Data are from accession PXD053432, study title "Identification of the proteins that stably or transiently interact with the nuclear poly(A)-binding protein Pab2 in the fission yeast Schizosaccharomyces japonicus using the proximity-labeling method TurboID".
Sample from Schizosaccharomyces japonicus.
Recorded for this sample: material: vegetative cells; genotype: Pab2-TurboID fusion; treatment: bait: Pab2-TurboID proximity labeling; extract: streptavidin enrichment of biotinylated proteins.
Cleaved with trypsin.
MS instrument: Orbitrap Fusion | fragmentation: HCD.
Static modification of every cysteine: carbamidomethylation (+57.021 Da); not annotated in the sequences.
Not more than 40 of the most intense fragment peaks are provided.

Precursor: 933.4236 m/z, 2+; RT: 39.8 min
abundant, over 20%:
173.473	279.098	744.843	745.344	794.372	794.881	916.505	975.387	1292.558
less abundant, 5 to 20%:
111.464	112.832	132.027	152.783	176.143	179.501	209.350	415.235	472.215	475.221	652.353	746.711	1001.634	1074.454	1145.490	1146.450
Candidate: YDVPVFAVHCDATDEK - 0.90
Modified residues: only the fixed ones
Monoisotopic mass: 1864.8302 Da
Mass error: +1.3 ppm
Matched intensity: 54%
Cleavages seen: 7 of 15
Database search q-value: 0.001
Taxon: Schizosaccharomyces japonicus
Measured neutral mass: 1864.833 Da
Matched peaks:
279.098,b2
415.235,int PVFA
475.221,b4
744.843,y13++
745.344,y13++ 13C
794.372,y14++
975.387,y8
1074.454,y9
1145.490,y10
1292.558,y11